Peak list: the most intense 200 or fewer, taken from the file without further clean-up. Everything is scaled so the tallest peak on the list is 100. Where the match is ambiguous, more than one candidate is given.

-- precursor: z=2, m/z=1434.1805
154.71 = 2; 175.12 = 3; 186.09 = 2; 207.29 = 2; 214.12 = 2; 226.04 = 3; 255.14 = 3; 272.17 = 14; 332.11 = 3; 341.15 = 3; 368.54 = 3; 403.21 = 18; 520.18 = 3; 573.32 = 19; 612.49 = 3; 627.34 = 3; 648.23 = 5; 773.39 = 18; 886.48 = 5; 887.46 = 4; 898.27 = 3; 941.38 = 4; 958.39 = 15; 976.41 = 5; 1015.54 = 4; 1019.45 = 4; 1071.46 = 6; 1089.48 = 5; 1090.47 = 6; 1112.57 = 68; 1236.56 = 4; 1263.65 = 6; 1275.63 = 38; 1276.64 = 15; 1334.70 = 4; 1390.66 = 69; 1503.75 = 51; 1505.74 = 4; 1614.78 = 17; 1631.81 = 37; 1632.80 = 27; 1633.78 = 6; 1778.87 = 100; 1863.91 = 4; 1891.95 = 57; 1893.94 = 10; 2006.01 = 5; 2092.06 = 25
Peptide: DSEMGQQSLLFQIDYPEIAEGIMPR, 99%
PTMs: none; Elemental formula: C125H195N31O42S2; Calculated monoisotopic mass: 2866.3517 Da; Precursor mass error: -1.8 ppm; Matched intensity: 82%; Taxon: Homo sapiens
Fragment annotation: 175.12 -> y1 | 186.09 -> int. GQ | 255.14 -> y2-NH3 | 272.17 -> y2 | 332.11 -> b3 | 403.21 -> y3 | 520.18 -> b5 | 573.32 -> y5 | 648.23 -> b6 | 773.39 -> y7 | 886.48 -> y8 | 958.39 -> b9-H2O | 976.41 -> b9 | 1071.46 -> b10-H2O | 1089.48 -> b10 | 1112.57 -> y10 | 1236.56 -> b11 | 1275.63 -> y11 | 1390.66 -> y12 | 1503.75 -> y13 | 1614.78 -> y14-NH3 | 1631.81 -> y14 | 1778.87 -> y15 | 1891.95 -> y16 | 2092.06 -> y18

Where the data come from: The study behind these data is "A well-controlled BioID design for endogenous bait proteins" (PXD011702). Taxon: Homo sapiens. Recorded for this sample: strain: HCT116; material: cells; treatment: doxorubicin and biotin; dose: doxorubicin 1 µM; biotin 50 µM; time: 24 h; medium: McCoy's 5A with dialyzed FBS; extract: streptavidin enrichment of biotinylated proteins. The digesting enzyme was trypsin. Measured on Q Exactive. Fragment peaks have been charge-reduced to 1+ wherever their charge could be determined.